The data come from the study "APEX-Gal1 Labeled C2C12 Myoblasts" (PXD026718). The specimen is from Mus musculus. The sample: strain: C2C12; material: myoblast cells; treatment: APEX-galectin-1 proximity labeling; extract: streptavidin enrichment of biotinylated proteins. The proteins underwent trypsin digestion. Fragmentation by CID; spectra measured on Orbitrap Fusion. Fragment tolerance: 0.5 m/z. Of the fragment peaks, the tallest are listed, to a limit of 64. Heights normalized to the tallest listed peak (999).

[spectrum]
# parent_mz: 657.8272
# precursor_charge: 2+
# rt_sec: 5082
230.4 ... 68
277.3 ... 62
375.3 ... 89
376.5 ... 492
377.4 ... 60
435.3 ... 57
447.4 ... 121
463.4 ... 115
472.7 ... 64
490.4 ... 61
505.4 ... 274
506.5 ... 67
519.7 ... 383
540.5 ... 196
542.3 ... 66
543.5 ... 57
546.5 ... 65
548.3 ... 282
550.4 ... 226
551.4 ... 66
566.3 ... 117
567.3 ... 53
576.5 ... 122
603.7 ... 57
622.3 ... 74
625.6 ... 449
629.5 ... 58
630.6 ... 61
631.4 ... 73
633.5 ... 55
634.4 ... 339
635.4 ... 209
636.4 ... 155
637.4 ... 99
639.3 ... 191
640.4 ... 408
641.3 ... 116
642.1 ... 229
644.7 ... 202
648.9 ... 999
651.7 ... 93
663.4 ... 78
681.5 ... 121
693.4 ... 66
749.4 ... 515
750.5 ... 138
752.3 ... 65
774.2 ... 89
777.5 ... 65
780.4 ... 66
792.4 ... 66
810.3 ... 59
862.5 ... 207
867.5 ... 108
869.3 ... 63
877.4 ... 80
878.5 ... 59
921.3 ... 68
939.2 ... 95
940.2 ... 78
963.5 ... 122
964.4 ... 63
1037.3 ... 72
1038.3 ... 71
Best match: YGMTLDEEK(tmt) [0.99]
Elemental formula: C54[13C]4H92N11[15N]O20S
Error: +1.7 ppm
Matched intensity: 44%
Bonds covered: 7 of 8
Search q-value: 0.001
Source protein: Teneurin-3 (Tenm3, Q9WTS6)
Location: 2625-2633
Taxon: Mus musculus
Observed mass: 1313.640 Da
Explained peaks: 375.3 -> y4 2+ | 376.5 -> y1 | 377.4 -> y1 iso1 | 435.3 -> b4-H2O | 505.4 -> y2 | 506.5 -> y2 iso1 | 548.3 -> b5-H2O | 566.3 -> b5 | 567.3 -> b5 iso1 | 576.5 -> y8 2+ | 634.4 -> y3 | 648.9 -> parent-H2O 2+ | 663.4 -> b6-H2O | 749.4 -> y4 | 750.5 -> y4 iso1 | 792.4 -> b7-H2O | 810.3 -> b7 | 862.5 -> y5 | 963.5 -> y6 | 964.4 -> y6 iso1